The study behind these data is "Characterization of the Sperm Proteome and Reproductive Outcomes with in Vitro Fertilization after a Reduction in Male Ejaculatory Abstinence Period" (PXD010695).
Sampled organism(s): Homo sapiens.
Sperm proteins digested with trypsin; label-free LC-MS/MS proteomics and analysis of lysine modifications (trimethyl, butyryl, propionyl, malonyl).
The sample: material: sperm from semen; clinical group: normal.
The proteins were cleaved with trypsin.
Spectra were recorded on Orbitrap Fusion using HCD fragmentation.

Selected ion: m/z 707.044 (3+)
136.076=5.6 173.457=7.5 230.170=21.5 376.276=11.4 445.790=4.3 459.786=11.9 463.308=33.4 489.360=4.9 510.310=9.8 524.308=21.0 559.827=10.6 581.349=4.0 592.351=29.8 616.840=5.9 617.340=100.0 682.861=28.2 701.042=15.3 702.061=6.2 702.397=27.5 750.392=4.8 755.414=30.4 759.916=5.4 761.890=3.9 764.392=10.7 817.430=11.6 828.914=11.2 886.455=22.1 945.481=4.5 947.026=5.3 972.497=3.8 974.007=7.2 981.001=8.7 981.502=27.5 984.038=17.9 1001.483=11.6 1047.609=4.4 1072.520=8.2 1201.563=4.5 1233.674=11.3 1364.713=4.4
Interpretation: [+229.1629]-K[+229.1629]TTEEADMYESK[+229.1629], 99%
Modifications: a TMT 6/10/11-plex tag on the N-terminus, a TMT 6/10/11-plex tag on K1 and a TMT 6/10/11-plex tag on K12
Chemical formula: C83[13C]12H154N17[15N]3O31S
Matched intensity: 70%
Backbone bonds with an ion: 8 of 11
Ions assigned: 617.340 b7++ | 463.308 y2 | 755.414 y4 | 592.351 y3 | 682.861 b8++ | 886.455 y5 | 230.170 tag ion | 524.308 b5++ | 701.042 precursor-H2O+++ | 459.786 b4++ | 1001.483 y6 | 376.276 y1 | 1233.674 b7 | 828.914 b10++ | 764.392 b9++ | 559.827 b6++ | 1072.520 y7 | 136.076 Imm-Y | 1201.563 y8 | 1364.713 b8 | 1047.609 b5